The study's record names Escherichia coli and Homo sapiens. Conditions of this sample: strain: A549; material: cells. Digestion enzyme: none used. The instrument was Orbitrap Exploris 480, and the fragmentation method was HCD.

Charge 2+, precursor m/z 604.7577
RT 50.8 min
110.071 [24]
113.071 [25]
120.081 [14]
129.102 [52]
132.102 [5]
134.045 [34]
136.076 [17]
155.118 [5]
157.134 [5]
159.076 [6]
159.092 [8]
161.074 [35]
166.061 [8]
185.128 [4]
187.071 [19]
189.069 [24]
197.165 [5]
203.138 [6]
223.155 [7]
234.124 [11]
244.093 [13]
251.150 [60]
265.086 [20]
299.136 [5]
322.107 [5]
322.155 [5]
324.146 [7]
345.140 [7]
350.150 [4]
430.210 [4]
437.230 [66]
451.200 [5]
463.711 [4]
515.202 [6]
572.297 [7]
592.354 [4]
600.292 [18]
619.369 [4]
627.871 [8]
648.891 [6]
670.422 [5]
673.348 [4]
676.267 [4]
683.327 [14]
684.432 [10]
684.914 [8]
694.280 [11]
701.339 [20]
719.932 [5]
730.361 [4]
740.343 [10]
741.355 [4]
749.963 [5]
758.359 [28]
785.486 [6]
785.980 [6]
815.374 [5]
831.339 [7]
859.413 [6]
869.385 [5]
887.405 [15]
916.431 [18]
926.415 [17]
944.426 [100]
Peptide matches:
* LHWYTGEGMD, 0.99
Molecular formula: C54H73N13O17S; Precursor error: +3.3 ppm; Intensity explained: 69%; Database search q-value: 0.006
Annotated peaks: 110.071 imm(H), 134.045 y(1), 136.076 imm(Y), 159.076 internal TG, 159.092 imm(W), 161.074 internal GM-CO, 187.071 internal GE, 189.069 internal GM, 223.155 a(2), 244.093 internal GEG, 251.150 b(2), 265.086 y(2), 322.107 y(3), 322.155 internal WY-CO, 324.146 internal HW, 345.140 internal TGEG, 350.150 internal WY, 437.230 b(3), 451.200 internal WYT, 463.711 b(8)-H2O(2+), 572.297 a(4), 600.292 b(4), 673.348 a(5), 683.327 b(5)-H2O, 701.339 b(5), 758.359 b(6), 859.413 a(7), 887.405 b(7), 916.431 a(8), 926.415 b(8)-H2O, 944.426 b(8)